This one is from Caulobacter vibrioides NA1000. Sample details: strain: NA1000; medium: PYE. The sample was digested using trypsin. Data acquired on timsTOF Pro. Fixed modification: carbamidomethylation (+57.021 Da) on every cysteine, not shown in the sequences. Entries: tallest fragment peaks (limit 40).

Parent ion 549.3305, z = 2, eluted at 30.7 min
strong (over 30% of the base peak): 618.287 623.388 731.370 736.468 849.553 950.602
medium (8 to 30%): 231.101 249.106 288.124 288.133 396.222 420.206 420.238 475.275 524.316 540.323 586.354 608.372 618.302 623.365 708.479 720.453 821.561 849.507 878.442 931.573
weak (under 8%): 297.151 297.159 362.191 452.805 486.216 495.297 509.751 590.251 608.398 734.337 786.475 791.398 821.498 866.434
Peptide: KPAQVVLITE
Assignment confidence: very high, 99%
Modified residues: none
Elemental formula: C50H88N12O15
Calculated mass: 1096.6492 Da
Precursor mass error: -2.5 ppm
Explained intensity: 55%
Protein: Quinolinate synthase (nadA, B8H2F3)
Location: 270-279
Protein's organism: Caulobacter vibrioides
Interpreted peaks: 849.553 -> b8; 736.468 -> b7; 950.602 -> b9; 623.388 -> b6; 249.106 -> y2; 608.372 -> internal-PAQVVL; 524.316 -> b5; 540.323 -> prec-H2O(2+); 396.222 -> internal-PAQV; 708.479 -> a7; 821.561 -> a8; 475.275 -> y4; 362.191 -> y3